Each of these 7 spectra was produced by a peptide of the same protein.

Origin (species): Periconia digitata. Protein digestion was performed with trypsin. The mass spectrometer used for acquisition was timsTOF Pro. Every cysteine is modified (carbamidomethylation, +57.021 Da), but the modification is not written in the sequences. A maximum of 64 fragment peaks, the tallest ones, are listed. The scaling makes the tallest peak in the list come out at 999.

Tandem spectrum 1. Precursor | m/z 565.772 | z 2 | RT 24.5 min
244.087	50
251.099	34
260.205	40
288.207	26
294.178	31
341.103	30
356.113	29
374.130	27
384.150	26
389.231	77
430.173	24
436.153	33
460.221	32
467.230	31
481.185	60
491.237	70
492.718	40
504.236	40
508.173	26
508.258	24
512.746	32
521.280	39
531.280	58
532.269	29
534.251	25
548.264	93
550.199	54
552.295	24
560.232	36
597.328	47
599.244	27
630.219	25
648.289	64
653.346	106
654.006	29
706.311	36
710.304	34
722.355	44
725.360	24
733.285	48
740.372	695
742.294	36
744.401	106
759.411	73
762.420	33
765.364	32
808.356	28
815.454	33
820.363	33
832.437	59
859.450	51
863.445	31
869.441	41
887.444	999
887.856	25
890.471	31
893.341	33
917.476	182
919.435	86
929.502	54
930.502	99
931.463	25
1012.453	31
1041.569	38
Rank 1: DQFSTYELK (near certain, 99%)
Annotation: 389.231 y3; 552.295 y4; 653.346 y5; 740.372 y6; 887.444 y7; 508.258 y8++; 244.087 b2; 742.294 b6; 722.355 y6-H2O; 869.441 y7-H2O; 374.130 b3-NH3; 481.185 internal STYE

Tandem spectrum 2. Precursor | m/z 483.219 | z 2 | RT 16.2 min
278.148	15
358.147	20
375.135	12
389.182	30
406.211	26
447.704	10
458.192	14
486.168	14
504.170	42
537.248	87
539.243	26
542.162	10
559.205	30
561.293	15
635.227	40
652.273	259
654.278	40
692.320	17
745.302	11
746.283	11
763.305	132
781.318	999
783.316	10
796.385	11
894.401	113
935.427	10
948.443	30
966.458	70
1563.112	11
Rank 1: ALEDMQMK (near certain, 99%)
Annotation: 278.148 y2; 406.211 y3; 537.248 y4; 652.273 y5; 781.318 y6; 894.401 y7; 447.704 y7++; 389.182 y3-NH3; 763.305 y6-H2O; 504.170 internal EDMQ

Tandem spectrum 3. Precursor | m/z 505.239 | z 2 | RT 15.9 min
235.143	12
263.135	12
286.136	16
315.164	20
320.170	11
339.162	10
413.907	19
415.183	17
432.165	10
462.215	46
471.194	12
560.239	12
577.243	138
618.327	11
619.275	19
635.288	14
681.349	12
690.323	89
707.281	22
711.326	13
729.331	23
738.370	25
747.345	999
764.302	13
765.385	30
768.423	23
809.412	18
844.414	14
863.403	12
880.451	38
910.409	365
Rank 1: VYGLDEEGK (near certain, 99%)
Annotation: 462.215 y4; 577.243 y5; 690.323 y6; 747.345 y7; 910.409 y8; 263.135 b2; 315.164 y3-H2O; 729.331 y7-H2O; 235.143 a2; 286.136 internal GLD

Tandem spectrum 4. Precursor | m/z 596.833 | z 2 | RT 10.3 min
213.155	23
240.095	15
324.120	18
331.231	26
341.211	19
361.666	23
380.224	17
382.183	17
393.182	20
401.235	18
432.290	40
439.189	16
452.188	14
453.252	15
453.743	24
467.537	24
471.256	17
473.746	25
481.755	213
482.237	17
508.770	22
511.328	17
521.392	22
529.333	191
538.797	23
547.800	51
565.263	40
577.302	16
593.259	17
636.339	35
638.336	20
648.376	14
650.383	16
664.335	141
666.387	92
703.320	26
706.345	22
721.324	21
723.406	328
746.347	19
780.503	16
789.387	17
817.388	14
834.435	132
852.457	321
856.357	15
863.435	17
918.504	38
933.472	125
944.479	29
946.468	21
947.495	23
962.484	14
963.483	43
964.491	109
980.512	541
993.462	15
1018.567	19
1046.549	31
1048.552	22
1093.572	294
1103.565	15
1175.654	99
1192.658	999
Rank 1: VLQEGHPTALK (near certain, 99%)
Annotation: 331.231 y3; 432.290 y4; 529.333 y5; 666.387 y6; 723.406 y7; 852.457 y8; 980.512 y9; 1093.572 y10; 213.155 b2; 341.211 b3; 664.335 b6; 933.472 b9; 1046.549 b10; 511.328 y5-H2O; 648.376 y6-H2O; 834.435 y8-H2O; 962.484 y9-H2O; 963.483 y9-NH3; 481.755 y9-H2O++; 482.237 y9-NH3++; 538.797 y10-NH3++; 636.339 a6; 1192.658 precursor; 393.182 internal GHPT; 452.188 internal QEGH

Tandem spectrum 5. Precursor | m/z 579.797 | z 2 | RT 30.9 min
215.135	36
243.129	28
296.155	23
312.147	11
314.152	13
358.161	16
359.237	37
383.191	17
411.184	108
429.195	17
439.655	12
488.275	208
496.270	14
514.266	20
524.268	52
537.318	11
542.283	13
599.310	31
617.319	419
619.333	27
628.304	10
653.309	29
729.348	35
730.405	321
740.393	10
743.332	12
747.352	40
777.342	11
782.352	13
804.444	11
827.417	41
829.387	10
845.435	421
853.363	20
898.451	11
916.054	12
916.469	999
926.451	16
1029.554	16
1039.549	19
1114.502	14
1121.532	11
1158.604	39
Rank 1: EIADLEEALR (near certain, 99%)
Annotation: 359.237 y3; 488.275 y4; 617.319 y5; 730.405 y6; 845.435 y7; 916.469 y8; 1029.554 y9; 243.129 b2; 429.195 b4; 542.283 b5; 599.310 y5-H2O; 827.417 y7-H2O; 898.451 y8-H2O; 296.155 b3-H2O; 411.184 b4-H2O; 524.268 b5-H2O; 653.309 b6-H2O; 782.352 b7-H2O; 215.135 a2; 358.161 internal DLE

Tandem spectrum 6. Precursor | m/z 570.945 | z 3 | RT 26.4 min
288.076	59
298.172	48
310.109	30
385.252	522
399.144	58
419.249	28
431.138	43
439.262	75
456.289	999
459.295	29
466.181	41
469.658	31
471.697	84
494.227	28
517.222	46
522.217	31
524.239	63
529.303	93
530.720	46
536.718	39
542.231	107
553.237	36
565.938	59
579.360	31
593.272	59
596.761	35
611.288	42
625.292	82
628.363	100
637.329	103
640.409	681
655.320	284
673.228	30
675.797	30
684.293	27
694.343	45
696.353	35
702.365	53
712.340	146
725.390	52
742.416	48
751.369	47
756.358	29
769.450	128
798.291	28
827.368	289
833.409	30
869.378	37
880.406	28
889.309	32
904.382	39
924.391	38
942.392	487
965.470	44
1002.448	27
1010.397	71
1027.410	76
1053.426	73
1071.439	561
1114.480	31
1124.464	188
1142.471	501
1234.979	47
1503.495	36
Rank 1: AMHTTLGDDEALAPLR (near certain, 99%)
Annotation: 385.252 y3; 456.289 y4; 640.409 y6; 769.450 y7; 542.231 b5; 655.320 b6; 712.340 b7; 827.368 b8; 942.392 b9; 471.697 b9++; 1071.439 b10; 1142.471 b11; 439.262 y4-NH3; 924.391 b9-H2O; 1053.426 b10-H2O; 1124.464 b11-H2O; 1114.480 a11; 431.138 internal DDEA

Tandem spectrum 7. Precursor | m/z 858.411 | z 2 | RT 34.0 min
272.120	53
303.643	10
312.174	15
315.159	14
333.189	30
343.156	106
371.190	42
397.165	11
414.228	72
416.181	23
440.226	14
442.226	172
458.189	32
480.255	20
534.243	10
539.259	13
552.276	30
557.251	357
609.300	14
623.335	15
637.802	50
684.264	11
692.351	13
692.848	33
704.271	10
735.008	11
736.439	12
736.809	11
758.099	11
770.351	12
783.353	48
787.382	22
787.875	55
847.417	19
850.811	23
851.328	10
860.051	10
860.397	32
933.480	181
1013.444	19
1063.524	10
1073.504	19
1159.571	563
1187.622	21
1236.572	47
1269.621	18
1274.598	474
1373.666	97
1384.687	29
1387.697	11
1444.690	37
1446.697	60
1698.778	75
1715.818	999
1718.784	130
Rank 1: AAEAVDPEPINEFWK (near certain, 99%)
Annotation: 333.189 y2; 480.255 y3; 609.300 y4; 933.480 y7; 1159.571 y9; 1274.598 y10; 637.802 y10++; 1373.666 y11; 1444.690 y12; 787.382 y13++; 272.120 b3; 343.156 b4; 442.226 b5; 557.251 b6; 783.353 b8; 1236.572 b12; 1715.818 precursor; 371.190 internal AEAV

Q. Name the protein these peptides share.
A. Cytoskeleton assembly control protein (PDIGIT_LOCUS8702, A0A9W4UFQ7).

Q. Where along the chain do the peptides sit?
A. VLQEGHPTALK (76-86), AMHTTLGDDEALAPLR (214-229), AAEAVDPEPINEFWK (293-307), EIADLEEALR (556-565), ALEDMQMK (570-577), VYGLDEEGK (767-775), DQFSTYELK (844-852).

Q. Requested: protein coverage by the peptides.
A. The coverage comes to 78 of 1048 residues, or 7%.